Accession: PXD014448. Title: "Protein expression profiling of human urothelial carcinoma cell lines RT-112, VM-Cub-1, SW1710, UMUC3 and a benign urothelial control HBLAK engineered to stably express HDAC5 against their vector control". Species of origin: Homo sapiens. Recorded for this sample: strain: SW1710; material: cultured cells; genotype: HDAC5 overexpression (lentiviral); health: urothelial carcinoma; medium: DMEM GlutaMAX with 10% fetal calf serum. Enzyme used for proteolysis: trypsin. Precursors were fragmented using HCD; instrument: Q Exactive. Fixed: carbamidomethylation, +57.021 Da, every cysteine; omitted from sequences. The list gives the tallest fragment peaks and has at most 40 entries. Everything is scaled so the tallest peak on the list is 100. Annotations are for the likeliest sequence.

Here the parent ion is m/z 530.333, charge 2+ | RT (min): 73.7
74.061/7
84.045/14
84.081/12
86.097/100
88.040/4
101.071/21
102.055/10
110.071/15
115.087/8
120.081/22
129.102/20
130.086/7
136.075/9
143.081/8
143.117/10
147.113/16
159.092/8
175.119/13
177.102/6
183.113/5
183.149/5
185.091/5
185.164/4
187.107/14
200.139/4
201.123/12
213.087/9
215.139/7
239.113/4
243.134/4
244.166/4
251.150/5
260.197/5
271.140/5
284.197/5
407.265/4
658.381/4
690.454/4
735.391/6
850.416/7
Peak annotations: {"84.045": "imm(Q-NH3)", "84.081": "imm(K-NH3)", "86.097": "imm(L/I)", "101.071": "imm(Q)", "115.087": "a2", "120.081": "imm(F)", "129.102": "y1-H2O", "130.086": "y1-NH3", "143.081": "b2", "147.113": "y1", "260.197": "y2", "271.140": "b3", "284.197": "int(GLL)", "407.265": "y3", "690.454": "y6"}
Sequences that fit:
1. AAQVGLLFLK 99%
Molecular formula: C51H86N12O12
Theoretical neutral mass: 1058.6488 Da
Bond coverage: 6 of 9
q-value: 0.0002
From protein: TELO2-interacting protein 2 (TTI2, Q6NXR4)
Protein's organism: Homo sapiens
Residues the ladder does not order: G5-L7